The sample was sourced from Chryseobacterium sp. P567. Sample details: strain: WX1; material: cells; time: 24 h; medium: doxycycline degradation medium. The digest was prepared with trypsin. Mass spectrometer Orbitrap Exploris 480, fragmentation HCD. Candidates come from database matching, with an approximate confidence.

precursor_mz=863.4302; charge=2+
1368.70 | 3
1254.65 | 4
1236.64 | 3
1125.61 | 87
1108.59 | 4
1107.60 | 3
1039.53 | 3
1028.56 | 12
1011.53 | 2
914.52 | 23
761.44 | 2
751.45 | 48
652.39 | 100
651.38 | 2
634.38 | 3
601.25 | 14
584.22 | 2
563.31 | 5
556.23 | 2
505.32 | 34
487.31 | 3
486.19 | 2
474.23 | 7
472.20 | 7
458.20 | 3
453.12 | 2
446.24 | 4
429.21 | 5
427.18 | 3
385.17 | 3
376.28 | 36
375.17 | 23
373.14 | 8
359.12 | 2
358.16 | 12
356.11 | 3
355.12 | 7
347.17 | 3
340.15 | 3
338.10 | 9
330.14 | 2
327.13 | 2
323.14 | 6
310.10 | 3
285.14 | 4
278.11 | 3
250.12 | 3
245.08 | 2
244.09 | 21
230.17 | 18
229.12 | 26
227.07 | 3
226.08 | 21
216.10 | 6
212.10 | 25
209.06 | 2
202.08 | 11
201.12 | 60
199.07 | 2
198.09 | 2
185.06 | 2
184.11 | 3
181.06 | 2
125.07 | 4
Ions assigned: 184.11 is internal-PN-CO; 201.12 is a2; 212.10 is internal-PN; 216.10 is internal-EN-CO; 226.08 is internal-EN-H2O; 229.12 is b2; 230.17 is whole tag; 244.09 is internal-EN; 250.12 is internal-NY-CO; 278.11 is internal-NY; 340.15 is b3-H2O; 355.12 is internal-ENE-H2O; 358.16 is b3; 373.14 is internal-ENE; 375.17 is internal-PNY; 376.28 is y1; 472.20 is b4; 474.23 is internal-PNYV; 487.31 is y2-H2O; 505.32 is y2; 563.31 is y7^2; 584.22 is b5-NH3; 601.25 is b5; 634.38 is y3-H2O; 652.39 is y3; 751.45 is y4; 914.52 is y5; 1011.53 is y6-NH3; 1028.56 is y6; 1107.60 is y7-H2O; 1108.59 is y7-NH3; 1125.61 is y7; 1236.64 is y8-H2O; 1254.65 is y8; 1368.70 is y9
Shortlist:
1. DIENEPNYVFEK[TMT6plex] (0.99)
Mods: a TMT 6/10/11-plex tag on K12 | Formula: C75[13C]4H117N16[15N]O26 | Error: -0.1 ppm | Matched intensity: 87% | Cleavages seen: 10 of 11 | Neutral mass: 1724.846 Da